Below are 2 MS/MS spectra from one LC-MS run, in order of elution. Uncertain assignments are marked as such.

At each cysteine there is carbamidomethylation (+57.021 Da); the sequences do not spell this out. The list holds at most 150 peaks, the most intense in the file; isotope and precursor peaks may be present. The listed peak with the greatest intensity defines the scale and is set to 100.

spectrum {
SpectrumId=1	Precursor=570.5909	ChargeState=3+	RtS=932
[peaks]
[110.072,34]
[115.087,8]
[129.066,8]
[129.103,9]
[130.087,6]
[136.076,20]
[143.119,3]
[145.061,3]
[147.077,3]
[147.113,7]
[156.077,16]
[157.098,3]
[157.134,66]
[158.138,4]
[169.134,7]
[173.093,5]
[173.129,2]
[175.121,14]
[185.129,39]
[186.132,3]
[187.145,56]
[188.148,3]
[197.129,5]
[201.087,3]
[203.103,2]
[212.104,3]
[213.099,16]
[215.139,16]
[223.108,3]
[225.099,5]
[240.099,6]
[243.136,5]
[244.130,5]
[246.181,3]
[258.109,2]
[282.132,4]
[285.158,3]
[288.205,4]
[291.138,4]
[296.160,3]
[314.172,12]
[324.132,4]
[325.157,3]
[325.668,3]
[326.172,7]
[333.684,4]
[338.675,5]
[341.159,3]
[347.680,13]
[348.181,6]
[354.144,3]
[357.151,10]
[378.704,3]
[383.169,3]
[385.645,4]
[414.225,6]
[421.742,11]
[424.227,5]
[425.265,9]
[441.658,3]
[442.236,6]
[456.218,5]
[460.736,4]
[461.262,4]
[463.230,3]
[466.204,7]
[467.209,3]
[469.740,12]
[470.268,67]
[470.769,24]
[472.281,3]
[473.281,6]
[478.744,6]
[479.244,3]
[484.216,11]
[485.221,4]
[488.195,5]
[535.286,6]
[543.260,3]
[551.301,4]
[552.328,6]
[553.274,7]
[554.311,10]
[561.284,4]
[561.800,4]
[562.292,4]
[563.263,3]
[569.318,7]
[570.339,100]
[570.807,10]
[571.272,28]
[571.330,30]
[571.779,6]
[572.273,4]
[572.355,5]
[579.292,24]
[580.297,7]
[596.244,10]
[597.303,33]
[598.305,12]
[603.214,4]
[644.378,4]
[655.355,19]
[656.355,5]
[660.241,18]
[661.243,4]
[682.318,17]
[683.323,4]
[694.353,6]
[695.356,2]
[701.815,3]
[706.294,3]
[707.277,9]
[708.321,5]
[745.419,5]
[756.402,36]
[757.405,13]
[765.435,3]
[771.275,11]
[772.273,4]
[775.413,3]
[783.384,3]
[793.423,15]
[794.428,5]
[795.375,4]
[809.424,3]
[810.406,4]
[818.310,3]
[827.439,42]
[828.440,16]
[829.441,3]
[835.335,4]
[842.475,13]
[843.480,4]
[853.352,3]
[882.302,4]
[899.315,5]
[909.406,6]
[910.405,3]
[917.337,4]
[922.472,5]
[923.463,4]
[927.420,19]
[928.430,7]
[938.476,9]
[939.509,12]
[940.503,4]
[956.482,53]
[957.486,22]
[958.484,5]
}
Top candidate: SGTHTLPVEQGDM(ox)QGH
Estimated probability: 99%
Precursor mass error: +2.0 ppm
Bonds covered: 13 of 15
Protein: Alpha-2-macroglobulin (A2M, Q7SIH1)
Position in protein: 508-523
Ion assignments:
110.072  H immonium
145.061  b_2+
156.077  y_1+
213.099  y_2+
324.132  y_3-NH3+
326.172  internal PVE
338.675  b_7-H2O++
341.159  y_3+
347.680  b_7++
348.181  b_7++ 13C
383.169  b_4+
385.645  y_7-H2O++
466.204  b_5-H2O+
467.209  b_5-H2O+ 13C
484.216  b_5+
485.221  b_5+ 13C
488.195  y_4+
579.292  b_6-H2O+
580.297  b_6-H2O+ 13C
596.244  y_6-CH4SO+
597.303  b_6+
598.305  b_6+ 13C
603.214  y_5+
660.241  y_6+
661.243  y_6+ 13C
694.353  b_7+
695.356  b_7+ 13C
771.275  y_7-NH3+
772.273  y_7-NH3+ 13C
775.413  b_8-H2O+
793.423  b_8+
794.428  b_8+ 13C
853.352  y_8-CH4SO+
917.337  y_8+
922.472  b_9+

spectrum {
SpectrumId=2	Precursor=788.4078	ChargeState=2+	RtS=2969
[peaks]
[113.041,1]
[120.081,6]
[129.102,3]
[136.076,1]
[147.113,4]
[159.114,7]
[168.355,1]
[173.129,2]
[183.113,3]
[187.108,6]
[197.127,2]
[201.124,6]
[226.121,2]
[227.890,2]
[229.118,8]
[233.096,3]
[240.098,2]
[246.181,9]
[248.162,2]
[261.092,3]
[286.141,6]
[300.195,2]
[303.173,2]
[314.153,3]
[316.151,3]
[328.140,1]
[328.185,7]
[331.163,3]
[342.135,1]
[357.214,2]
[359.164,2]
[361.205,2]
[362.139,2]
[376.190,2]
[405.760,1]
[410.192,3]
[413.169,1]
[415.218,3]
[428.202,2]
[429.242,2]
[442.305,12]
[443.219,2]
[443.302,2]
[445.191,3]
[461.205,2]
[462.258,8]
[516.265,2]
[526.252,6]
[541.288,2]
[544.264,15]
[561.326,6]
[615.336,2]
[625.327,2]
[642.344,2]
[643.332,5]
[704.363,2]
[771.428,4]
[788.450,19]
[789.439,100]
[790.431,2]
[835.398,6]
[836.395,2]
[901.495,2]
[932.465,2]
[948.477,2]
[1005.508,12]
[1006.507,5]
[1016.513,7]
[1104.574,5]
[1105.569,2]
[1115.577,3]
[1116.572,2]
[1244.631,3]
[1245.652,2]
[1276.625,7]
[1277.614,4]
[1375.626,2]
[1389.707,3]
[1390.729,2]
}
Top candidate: SVLGDVGITEVFSD(-h2o)R
Estimated probability: 60%
Lower-ranked matches: SVLGDVGITEVFS(-h2o)DR [15%]; SVLGDVGIT(-h2o)EVFSDR [5%]
Same sequence; the site is what is uncertain.
Protein: Alpha-1-antiproteinase (SERPINA1, P34955)
Position in protein: 323-337
Ion assignments under the best match:
120.081  F immonium
159.114  a_2+
187.108  b_2+
286.141  internal LGD
300.195  b_3+
357.214  b_4+
359.164  y_3+
376.190  internal EVF
835.398  y_7+
836.395  y_7+ 13C
948.477  y_8+
1005.508  y_9+
1006.507  y_9+ 13C
1104.574  y_10+
1105.569  y_10+ 13C
1276.625  y_12+
1389.707  y_13+

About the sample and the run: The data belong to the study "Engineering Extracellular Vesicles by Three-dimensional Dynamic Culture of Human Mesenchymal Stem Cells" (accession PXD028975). The material is from Homo sapiens. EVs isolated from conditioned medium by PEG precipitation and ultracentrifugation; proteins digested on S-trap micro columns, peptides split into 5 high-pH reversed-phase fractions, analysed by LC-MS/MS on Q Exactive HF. The proteins were cleaved with trypsin. The mass spectrometer used for acquisition was Q Exactive HF.